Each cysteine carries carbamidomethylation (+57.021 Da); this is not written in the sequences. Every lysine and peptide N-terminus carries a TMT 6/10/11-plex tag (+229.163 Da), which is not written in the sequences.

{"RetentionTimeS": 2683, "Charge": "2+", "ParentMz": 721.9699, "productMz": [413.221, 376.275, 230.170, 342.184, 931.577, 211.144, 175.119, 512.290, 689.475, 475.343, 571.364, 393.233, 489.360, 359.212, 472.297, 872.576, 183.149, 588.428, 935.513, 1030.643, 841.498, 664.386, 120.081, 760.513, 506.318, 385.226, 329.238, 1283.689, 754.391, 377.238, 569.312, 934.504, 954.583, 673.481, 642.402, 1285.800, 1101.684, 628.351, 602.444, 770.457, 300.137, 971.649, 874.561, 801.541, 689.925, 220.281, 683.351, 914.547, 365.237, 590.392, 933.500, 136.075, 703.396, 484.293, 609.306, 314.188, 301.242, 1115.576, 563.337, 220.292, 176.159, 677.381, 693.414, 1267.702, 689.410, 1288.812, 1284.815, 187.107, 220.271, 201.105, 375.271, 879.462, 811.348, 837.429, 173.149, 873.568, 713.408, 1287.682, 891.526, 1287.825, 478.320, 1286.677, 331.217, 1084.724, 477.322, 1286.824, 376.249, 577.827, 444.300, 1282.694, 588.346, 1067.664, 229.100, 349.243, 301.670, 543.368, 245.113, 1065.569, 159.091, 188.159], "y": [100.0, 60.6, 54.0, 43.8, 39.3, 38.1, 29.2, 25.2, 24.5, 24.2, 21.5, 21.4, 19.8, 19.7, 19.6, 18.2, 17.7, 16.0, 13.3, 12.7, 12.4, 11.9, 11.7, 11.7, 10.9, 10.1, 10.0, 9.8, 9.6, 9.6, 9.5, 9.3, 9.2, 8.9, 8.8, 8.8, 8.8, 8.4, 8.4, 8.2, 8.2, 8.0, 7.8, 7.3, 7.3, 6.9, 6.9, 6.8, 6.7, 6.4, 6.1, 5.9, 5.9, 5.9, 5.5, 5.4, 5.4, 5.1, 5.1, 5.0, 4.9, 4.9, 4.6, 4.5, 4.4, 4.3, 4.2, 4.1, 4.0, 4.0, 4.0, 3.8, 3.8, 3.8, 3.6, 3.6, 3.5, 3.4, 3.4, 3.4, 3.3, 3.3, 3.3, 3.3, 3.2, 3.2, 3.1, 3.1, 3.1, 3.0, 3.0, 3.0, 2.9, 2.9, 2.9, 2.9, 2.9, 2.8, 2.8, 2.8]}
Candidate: ELVAQAILK - 0.99
Theoretical neutral mass: 1441.9274 Da
Error: -1.5 ppm
Protein: HAMP domain-containing protein (DQK91_13425, A0A6P1ZG45)
Location: 161-169
Species: Oceanidesulfovibrio marinus
Measured neutral mass: 1441.925 Da
Order not fixed by the main ion series: none
Peak assignments: {"230.170": "cleaved tag", "331.217": "a1", "359.212": "b1", "376.275": "y1", "444.300": "a2", "472.297": "b2", "489.360": "y2", "543.368": "a3", "571.364": "b3", "602.444": "y3", "642.402": "b4", "673.481": "y4", "770.457": "b5", "801.541": "y5", "841.498": "b6", "872.576": "y6", "954.583": "b7", "971.649": "y7", "1067.664": "b8", "1084.724": "y8"}

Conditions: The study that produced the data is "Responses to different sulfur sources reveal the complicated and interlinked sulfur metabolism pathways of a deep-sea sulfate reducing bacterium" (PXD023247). The sample was prepared from Oceanidesulfovibrio marinus. A sulfate-reducing bacterium isolated from deep-sea cold seep sediment was grown in sulfate-reducing medium with different added sulfur sources (sulfate, thiosulfate, sulfite, sulfide) or incubated in situ at a cold seep versus the laboratory, and its proteome was compared by TMT-labelled quantitative proteomics. The runs are high-pH reverse-phase fractions of a pooled TMT-labelled peptide mixture. Sample conditions: run type: fraction series; strain: CS1; material: cells. Digest: trypsin. Recorded with HCD fragmentation (instrument: Q Exactive Plus).